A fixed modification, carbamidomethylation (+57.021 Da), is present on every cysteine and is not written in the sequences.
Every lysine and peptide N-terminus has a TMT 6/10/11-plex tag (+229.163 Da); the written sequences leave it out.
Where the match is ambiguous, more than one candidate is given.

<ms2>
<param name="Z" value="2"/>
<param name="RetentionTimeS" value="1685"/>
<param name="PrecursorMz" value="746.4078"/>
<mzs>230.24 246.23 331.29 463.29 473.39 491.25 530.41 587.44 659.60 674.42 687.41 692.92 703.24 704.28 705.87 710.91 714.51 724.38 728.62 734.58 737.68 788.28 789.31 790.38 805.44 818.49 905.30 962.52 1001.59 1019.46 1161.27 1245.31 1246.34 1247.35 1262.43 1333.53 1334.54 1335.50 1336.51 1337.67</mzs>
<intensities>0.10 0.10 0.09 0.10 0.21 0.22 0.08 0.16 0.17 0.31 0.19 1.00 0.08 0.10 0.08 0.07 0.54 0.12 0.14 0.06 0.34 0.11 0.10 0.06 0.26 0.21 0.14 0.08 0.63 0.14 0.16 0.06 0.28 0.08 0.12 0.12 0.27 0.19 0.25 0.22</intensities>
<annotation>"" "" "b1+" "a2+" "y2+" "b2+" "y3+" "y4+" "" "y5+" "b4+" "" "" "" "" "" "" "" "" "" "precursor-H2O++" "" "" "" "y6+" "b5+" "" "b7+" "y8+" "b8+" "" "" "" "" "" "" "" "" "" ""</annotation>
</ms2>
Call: TCPVMSGGPK
Confidence in the match: near certain
Modified residues: only the fixed ones
Formula: C58[13C]8H112N14[15N]2O18S2
Monoisotopic mass: 1490.7991 Da
Precursor mass error: +1.3 ppm
Explained intensity: 39%
Bond coverage: 7 of 9
Protein match: MOB kinase activator 3B (MOB3B, Q86TA1)
Taxon: Homo sapiens
Neutral mass: 1490.801 Da
Order not fixed by the main ion series: P3-V4, P9-K10

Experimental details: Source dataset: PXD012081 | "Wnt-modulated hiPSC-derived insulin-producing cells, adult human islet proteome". The sample is from Homo sapiens. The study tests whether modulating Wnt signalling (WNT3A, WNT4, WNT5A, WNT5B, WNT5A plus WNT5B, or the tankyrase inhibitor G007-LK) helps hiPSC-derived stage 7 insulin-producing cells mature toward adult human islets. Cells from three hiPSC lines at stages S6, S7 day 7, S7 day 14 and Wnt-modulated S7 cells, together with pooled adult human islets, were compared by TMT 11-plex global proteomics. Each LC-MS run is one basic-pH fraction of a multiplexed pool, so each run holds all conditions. The sample was digested using trypsin. The instrument was Orbitrap Fusion, and the fragmentation method was CID. Fragment tolerance: 0.5 m/z.